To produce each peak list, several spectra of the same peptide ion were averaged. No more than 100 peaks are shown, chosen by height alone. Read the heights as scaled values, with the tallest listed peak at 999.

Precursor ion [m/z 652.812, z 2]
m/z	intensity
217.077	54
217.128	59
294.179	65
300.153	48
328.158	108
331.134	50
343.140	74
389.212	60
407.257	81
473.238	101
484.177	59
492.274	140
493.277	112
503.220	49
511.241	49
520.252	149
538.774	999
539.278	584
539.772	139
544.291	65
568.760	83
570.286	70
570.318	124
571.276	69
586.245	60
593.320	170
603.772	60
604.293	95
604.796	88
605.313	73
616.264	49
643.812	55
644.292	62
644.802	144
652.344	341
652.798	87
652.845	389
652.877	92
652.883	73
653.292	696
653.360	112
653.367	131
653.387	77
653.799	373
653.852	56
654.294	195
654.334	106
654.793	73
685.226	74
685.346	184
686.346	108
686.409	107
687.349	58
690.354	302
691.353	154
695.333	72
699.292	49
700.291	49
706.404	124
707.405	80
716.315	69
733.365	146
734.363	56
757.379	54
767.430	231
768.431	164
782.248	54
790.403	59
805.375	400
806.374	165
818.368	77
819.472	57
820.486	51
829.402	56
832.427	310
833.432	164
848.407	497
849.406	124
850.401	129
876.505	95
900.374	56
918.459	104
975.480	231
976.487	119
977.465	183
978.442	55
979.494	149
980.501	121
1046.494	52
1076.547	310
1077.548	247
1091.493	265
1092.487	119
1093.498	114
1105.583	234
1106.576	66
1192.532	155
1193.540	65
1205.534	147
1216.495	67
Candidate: VNNEYDYLFK 99%
PTMs: none | Intensity explained: 18%
Ion assignments:
| m/z | ion |
|---|---|
| 294.179 | y2 |
| 328.158 | b3 |
| 407.257 | y3 |
| 570.318 | y4 |
| 643.812 | parent-H2O 2+ |
| 644.292 | parent-NH3 2+ |
| 652.798 | parent 2+ |
| 685.346 | y5 |
| 686.346 | y5 M+1 |
| 687.349 | y5 M+2 |
| 848.407 | y6 |
| 849.406 | y6 M+1 |
| 850.401 | y6 M+2 |
| 977.465 | y7 |
| 1091.493 | y8 |
| 1092.487 | y8 M+1 |
| 1093.498 | y8 M+2 |
| 1205.534 | y9 |

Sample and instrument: The sample derives from Zea mays. How were the ions fragmented? By CID.